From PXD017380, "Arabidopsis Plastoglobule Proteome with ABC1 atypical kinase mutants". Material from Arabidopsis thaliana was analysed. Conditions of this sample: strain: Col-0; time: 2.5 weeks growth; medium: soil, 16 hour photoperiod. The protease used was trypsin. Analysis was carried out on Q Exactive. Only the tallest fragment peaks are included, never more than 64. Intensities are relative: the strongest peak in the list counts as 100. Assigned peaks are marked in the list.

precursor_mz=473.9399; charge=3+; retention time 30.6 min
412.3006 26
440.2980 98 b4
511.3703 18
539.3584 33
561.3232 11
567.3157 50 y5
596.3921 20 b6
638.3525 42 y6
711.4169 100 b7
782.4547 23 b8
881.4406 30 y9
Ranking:
  RVALVGDAAGYVTK (prob. 90%)
Mods: none
Formula: C63H106N18O19
Precursor error: +6.8 ppm
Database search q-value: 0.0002
From protein: Geranylgeranyl diphosphate reductase, chloroplastic (CHLP, Q9CA67)
Residues: 327-340
Species: Arabidopsis thaliana
Measured neutral mass: 1418.798 Da
Order not fixed by the main ion series: R1-L4, G10-K14